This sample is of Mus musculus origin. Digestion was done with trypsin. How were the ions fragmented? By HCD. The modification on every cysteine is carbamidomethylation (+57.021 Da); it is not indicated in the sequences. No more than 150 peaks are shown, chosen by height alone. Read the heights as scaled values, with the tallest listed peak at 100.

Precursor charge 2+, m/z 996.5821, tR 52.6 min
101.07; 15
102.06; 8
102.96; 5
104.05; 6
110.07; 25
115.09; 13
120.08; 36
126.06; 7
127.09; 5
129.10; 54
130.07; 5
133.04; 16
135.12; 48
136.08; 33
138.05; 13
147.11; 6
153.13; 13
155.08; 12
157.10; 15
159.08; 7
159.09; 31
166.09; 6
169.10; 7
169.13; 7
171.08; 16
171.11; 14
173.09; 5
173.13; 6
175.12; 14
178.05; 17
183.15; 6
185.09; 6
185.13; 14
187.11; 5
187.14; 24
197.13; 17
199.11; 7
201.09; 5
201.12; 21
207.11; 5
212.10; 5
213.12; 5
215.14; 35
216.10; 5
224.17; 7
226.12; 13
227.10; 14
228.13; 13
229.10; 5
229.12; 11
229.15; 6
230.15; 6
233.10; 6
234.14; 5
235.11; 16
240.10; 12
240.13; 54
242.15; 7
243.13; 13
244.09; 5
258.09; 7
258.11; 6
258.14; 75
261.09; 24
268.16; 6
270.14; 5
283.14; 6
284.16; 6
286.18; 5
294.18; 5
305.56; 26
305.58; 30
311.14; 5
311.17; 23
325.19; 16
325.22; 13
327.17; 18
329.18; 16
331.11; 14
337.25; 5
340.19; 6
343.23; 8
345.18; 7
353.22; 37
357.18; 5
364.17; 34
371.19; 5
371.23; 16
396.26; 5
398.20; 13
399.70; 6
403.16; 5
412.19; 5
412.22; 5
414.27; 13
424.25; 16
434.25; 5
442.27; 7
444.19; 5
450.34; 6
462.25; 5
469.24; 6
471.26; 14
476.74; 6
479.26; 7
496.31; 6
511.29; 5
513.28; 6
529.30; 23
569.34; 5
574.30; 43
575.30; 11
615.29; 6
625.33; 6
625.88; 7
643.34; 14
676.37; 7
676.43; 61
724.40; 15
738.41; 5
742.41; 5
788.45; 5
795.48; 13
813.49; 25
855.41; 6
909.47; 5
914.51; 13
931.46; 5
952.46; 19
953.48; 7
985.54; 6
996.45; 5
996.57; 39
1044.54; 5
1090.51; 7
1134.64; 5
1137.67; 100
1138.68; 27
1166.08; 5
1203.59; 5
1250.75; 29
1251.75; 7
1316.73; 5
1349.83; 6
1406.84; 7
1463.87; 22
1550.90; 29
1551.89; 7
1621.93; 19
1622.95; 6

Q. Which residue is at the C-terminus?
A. K, lysine.

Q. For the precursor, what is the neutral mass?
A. 1991.150 Da; that is (m/z − 1.00728) times 2.

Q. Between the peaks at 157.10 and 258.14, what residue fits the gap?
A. Observed 101.04, residue mass 101.05, matched to threonine (T).

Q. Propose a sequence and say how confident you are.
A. GVTIASGGVLPNIHPELLAK(+6.02) (99%)

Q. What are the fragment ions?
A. imm(E) = 102.06 | imm(H) = 110.07 | a2 = 129.10 | y1-H2O = 135.12 | y1 = 153.13 | b2 = 157.10 | int(AS) = 159.08 | int(VT-CO) = 173.13 | int(IA) = 185.13 | int(TI-CO) = 187.14 | int(TI-H2O) = 197.13 | int(PE-CO) = 199.11 | int(VT) = 201.12 | int(PN) = 212.10 | int(TI) = 215.14 | int(ASG) = 216.10 | y2 = 224.17 | int(PE) = 227.10 | int(NI) = 228.13 | a3 = 230.15 | b3-H2O = 240.13 | int(EL) = 243.13 | b3 = 258.14 | int(TIA-H2O) = 268.16 | int(TIA) = 286.18 | int(LPN) = 325.19 | int(IASG) = 329.18 | y3 = 337.25 | int(PEL) = 340.19 | a4 = 343.23 | b4-H2O = 353.22 | b4 = 371.23 | a5 = 414.27 | b5-H2O = 424.25 | b5 = 442.27 | y4 = 450.34 | int(PNIH) = 462.25 | b6-H2O = 511.29 | b6 = 529.30 | y10++ = 569.34 | b8-H2O = 625.33 | y11++ = 625.88 | b8 = 643.34 | y6 = 676.43 | b9-H2O = 724.40 | b9 = 742.41 | y7-H2O = 795.48 | y7 = 813.49 | y10 = 1137.67 | y10 M+1 = 1138.68 | y11 = 1250.75 | y11 M+1 = 1251.75 | b14 = 1316.73 | y12 = 1349.83 | y13 = 1406.84 | y14 = 1463.87 | y15 = 1550.90 | y16 = 1621.93 | y16 M+1 = 1622.95